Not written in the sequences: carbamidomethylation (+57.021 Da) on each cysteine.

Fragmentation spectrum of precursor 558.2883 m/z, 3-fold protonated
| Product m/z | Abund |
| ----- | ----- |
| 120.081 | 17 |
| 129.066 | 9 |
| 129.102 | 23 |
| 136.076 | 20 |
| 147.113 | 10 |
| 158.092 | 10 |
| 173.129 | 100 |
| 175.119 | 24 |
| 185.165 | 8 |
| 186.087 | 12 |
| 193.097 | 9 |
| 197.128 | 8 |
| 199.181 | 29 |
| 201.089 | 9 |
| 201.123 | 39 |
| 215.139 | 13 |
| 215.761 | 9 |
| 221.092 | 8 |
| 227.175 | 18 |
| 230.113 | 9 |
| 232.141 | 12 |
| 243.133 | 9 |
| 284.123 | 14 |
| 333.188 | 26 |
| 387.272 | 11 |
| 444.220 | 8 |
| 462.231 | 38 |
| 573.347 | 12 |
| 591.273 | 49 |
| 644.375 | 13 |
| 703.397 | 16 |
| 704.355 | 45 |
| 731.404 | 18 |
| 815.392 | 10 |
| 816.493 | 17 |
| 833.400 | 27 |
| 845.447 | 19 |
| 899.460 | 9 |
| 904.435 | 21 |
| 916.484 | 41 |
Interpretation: ILGQTQQAELEETGR
ID confidence: 99%
Mods: none
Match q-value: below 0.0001
Taxon: Echinococcus multilocularis
Stretches of unproven order: G3-Q7
Annotated peaks: 175.119 is y1+; 232.141 is y2+; 333.188 is y3+; 462.231 is y4+; 591.273 is y5+; 704.355 is y6+; 833.400 is y7+; 904.435 is y8+; 227.175 is b2+; 158.092 is y1-NH3+; 444.220 is y4-H2O+; 815.392 is y7-H2O+; 199.181 is a2+

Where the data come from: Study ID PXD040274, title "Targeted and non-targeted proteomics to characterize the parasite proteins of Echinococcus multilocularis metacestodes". The specimen is from Echinococcus multilocularis. Experimental condition: material: metacestode vesicle tissue; method: nanoLC C18, Q Exactive, data-dependent label-free. Enzymatic digestion was performed using trypsin. These are HCD spectra.